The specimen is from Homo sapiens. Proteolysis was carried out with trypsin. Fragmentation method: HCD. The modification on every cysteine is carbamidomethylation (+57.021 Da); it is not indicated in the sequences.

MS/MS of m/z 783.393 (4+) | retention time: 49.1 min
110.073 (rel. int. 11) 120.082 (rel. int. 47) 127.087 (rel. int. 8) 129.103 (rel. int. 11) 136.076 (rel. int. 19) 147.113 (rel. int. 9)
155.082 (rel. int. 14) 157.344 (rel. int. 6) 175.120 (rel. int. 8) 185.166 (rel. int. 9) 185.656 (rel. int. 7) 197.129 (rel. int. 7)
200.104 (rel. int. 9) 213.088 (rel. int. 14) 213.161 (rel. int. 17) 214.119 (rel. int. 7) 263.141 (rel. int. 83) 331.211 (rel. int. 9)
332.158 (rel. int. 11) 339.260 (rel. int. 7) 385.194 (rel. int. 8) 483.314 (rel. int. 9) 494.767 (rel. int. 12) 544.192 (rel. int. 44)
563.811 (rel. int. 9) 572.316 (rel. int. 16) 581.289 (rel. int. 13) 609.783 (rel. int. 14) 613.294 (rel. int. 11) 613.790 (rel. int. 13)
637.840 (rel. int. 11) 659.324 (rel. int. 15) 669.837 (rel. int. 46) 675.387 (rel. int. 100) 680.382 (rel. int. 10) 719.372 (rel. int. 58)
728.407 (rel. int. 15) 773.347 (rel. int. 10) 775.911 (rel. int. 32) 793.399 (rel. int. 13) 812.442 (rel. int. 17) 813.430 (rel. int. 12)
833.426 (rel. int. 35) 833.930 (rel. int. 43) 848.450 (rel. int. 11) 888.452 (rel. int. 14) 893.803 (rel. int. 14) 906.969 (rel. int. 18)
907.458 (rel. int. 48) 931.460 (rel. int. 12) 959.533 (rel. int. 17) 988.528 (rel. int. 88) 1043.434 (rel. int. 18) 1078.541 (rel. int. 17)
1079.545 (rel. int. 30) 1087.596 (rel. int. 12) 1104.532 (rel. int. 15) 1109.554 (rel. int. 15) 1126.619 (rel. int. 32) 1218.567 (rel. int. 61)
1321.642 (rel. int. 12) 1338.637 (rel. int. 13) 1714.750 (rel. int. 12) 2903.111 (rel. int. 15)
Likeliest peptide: LRELYPDSEDVFDIVLMTNNHAQVGVR (low)
Precursor neutral mass: 3129.543 Da
Peaks accounted for:
  110.073 imm(H)
  120.082 imm(F)
  127.087 b2-NH3²⁺
  136.076 imm(Y)
  175.120 y1
  331.211 y3
  544.192 PDSED internal
  609.783 b10²⁺
  659.324 b11²⁺
  675.387 b5
  833.930 y15²⁺
  1078.541 y10-NH3
  1218.567 b10